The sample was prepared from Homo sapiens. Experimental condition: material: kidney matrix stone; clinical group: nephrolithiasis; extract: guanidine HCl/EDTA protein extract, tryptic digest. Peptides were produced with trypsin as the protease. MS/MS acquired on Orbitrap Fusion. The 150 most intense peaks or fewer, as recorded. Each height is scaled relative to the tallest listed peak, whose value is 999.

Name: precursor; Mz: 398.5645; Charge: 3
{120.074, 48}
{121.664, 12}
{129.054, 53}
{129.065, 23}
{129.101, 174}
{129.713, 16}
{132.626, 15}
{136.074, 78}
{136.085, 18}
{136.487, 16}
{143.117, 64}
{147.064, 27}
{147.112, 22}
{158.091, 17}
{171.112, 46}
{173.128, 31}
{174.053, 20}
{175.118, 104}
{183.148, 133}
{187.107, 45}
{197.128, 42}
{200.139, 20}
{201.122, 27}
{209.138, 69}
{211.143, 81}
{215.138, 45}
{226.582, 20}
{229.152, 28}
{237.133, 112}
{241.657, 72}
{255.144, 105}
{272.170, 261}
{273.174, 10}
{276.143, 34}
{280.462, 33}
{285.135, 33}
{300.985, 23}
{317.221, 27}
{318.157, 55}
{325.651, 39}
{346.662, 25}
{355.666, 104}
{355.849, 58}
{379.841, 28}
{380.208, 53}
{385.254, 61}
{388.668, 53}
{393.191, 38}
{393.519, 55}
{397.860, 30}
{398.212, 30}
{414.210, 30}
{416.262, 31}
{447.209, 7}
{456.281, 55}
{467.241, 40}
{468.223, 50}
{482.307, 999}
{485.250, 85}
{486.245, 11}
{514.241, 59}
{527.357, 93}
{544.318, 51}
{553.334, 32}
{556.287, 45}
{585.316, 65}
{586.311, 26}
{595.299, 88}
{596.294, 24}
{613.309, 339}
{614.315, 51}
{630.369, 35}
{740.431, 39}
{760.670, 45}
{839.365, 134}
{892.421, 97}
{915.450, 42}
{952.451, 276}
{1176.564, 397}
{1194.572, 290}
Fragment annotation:
175.118 y(1) +R
272.170 y(2) +P
385.254 y(3) +I
482.307 y(4) +P
241.657 y(4)++
237.133 b(2) +HV
485.250 b(4) +TF
556.287 b(5) +A
613.309 b(6) +G
158.091 y(1)-NH3
255.144 y(2)-NH3
467.241 b(4)-H2O
595.299 b(6)-H2O
209.138 a(2)
585.316 a(6)
273.174 y(2) iso1
614.315 b(6) iso1
Top candidate: HVTFAGVPIPR 99%
Mods: none
Molecular formula: C56H88N16O13
Calculated mass: 1192.6717 Da
Matched intensity: 41%
Backbone bonds with an ion: 8 of 10
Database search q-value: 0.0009
Cleavage: one end was not made by the enzyme
Order not shown by the fragments: H1-V2, T3-F4